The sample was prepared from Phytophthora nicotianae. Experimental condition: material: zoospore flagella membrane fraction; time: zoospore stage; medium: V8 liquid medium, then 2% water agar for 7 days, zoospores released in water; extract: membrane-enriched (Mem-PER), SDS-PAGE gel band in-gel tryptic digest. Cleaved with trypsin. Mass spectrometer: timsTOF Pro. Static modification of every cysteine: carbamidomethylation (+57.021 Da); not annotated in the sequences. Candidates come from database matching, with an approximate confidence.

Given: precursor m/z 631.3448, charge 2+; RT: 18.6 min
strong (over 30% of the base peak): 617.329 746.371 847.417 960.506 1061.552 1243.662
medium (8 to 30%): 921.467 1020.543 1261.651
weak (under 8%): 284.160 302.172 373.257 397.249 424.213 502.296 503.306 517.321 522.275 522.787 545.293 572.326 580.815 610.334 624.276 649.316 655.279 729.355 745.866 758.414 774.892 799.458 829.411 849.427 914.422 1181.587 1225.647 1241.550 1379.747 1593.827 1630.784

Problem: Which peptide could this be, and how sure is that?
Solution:
* TVTITEN(+0.98)EVVR, probability 0.90

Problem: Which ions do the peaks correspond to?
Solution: 284.16: b3-H2O+ | 302.17: b3+ | 373.26: y3+ | 397.25: b4-H2O+ | 424.21: y7++ | 502.30: y4+ | 522.28: y9-H2O++ | 580.82: y10++ | 617.33: y5+ | 746.37: y6+ | 829.41: y7-H2O+ | 847.42: y7+ | 960.51: y8+ | 1061.55: y9+

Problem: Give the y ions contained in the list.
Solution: y3, y4, y5, y6, y7, y8, y9 and y10.